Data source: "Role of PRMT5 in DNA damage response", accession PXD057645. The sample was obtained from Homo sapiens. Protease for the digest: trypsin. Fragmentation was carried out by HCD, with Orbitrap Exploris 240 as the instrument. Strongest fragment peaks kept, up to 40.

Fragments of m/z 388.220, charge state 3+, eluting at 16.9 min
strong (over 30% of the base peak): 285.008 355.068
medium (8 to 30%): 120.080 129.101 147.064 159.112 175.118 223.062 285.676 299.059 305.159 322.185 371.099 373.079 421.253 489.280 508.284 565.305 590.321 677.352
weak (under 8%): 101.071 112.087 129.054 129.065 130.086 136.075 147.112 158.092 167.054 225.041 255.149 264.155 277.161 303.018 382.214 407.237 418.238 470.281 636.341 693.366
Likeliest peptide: GQRKGAGSVFR
Reliability: firm, 99%
Alternatives: none
Mods: none
Theoretical neutral mass: 1161.6367 Da
Matched intensity: 36%
Backbone bonds with an ion: 8 of 10
Protein: Large ribosomal subunit protein uL2 (RPL8, P62917)
Protein positions: 7-17
Organism: Homo sapiens
Residues the ladder does not order: G1-Q2, R3-K4
Peak annotations: 101.071: immonium Q, 112.087: immonium R-NH3, 120.080: immonium F, 158.092: a_2, 175.118: y_1, 255.149: b_5-H2O^2+, 264.155: b_5^2+, 305.159: y_2-NH3, 322.185: y_2, 382.214: prec-H2O^3+, 421.253: y_3, 470.281: b_4, 489.280: y_9^2+, 508.284: y_4, 565.305: y_5, 636.341: y_6, 693.366: y_7